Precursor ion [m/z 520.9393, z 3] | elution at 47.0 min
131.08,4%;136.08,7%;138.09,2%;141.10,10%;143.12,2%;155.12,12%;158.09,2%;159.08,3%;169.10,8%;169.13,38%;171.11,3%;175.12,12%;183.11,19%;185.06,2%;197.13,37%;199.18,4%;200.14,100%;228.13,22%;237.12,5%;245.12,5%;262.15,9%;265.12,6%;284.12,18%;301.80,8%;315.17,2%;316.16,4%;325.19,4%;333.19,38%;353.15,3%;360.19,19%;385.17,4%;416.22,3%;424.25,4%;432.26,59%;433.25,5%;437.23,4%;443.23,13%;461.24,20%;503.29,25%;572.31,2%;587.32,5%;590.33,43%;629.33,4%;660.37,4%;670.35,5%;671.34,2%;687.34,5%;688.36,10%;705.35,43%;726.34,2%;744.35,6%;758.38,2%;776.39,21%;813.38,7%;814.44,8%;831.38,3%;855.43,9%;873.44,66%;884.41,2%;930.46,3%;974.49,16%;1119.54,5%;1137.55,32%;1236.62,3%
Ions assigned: y1 175.12; y2 262.15; y3 333.19; y4 432.26; y5 503.29; y6 590.33; y7 705.35; y8 776.39; y9 873.44; y9(2+) 437.23; y10 974.49; y11 1137.55; y12 1236.62; b2 228.13; b3 325.19; b4 424.25; b5 587.32; b6 688.36; y1-17 158.09; y2-17 245.12; y3-18 315.17; y3-17 316.16; y6-18 572.31; y7-18 687.34; y8-18 758.38; y9-18 855.43; y11-18 1119.54; b6-18 670.35; b6-17 671.34; a2 200.14; a6 660.37; int SA-28 131.08; int PA-28 141.10; int AV-28 143.12; int SA 159.08; int PA 169.10; int PV-28 169.13; int AV 171.11; int PV 197.13; int YT-28 237.12; int YT 265.12; int PAD 284.12; int PVY 360.19; int TPAD 385.17; int PVYT 461.24; int PVYTPA 629.33; imm. Y 136.08
Candidate: NLPVYTPADSAVASR, very high, 99%
Molecular formula: C68H109N19O23 | Theoretical neutral mass: 1559.7944 Da | Precursor error: +1.1 ppm | Intensity explained: 88% | Bond coverage: 13 of 14 | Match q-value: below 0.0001 | Source protein: Transketolase (SMACR_04018, A0A8S8ZPE7) | Position in protein: 346-360 | Precursor neutral mass: 1559.796 Da | Residues whose order the peaks leave open: N1-L2

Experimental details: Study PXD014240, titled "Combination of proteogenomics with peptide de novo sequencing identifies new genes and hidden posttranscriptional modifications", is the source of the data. Origin (species): Sordaria macrospora. The sample: strain: R19027 (wild type); genotype: wild type; genome: PRJNA391581; material: mycelium; time: 7 days; medium: BMM liquid medium; method: trypsin digestion, pH 8. Proteolysis was carried out with trypsin.